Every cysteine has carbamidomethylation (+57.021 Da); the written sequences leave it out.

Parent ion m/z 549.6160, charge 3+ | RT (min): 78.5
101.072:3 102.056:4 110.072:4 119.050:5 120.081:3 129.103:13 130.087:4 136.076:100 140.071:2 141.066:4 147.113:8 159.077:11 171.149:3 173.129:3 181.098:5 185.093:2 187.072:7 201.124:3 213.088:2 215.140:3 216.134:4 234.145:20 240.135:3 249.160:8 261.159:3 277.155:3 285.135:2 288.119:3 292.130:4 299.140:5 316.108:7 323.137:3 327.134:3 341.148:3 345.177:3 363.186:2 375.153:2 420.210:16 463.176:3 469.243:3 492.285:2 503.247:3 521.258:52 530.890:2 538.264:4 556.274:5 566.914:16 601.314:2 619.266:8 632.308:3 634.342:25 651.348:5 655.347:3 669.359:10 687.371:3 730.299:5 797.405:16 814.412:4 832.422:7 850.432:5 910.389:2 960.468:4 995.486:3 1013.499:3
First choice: ETQKSIYYITGESK
Conf.: 0.99
Order not fixed by the main ion series: E1-I6
Annotation:
  136.076 imm. Y
  521.258 y5
  634.342 y6
  234.145 y2
  797.405 y7
  420.210 y4
  129.103 y1-H2O
  159.077 int TG
  669.359 b6-H2O
  249.160 int IY-CO
  147.113 y1
  832.422 b7-H2O
  187.072 int GE
  299.140 int YY-CO
  850.432 b7
  556.274 b5-H2O
  141.066 int TG-H2O
  102.056 a1
  216.134 y2-H2O
  130.087 y1-NH3
  960.468 y8
  288.119 int TGE
  995.486 b8-H2O
  201.124 int SI
  327.134 int YY
  503.247 y5-H2O
  345.177 y3-H2O
  687.371 b6
  341.148 b3-H2O
  1013.499 b8
  173.129 int SI-CO
  215.140 int IT
  469.243 b4-H2O
  277.155 int IY
  101.072 imm. Q
  492.285 int KSIY
  375.153 int TGES
  213.088 b2-H2O
  363.186 y3

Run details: Species sampled: Homo sapiens. Conditions of this sample: material: colorectal tissue, microdissected cells (FFPE); clinical group: adenoma. enzyme=trypsin. How were the ions fragmented? By HCD.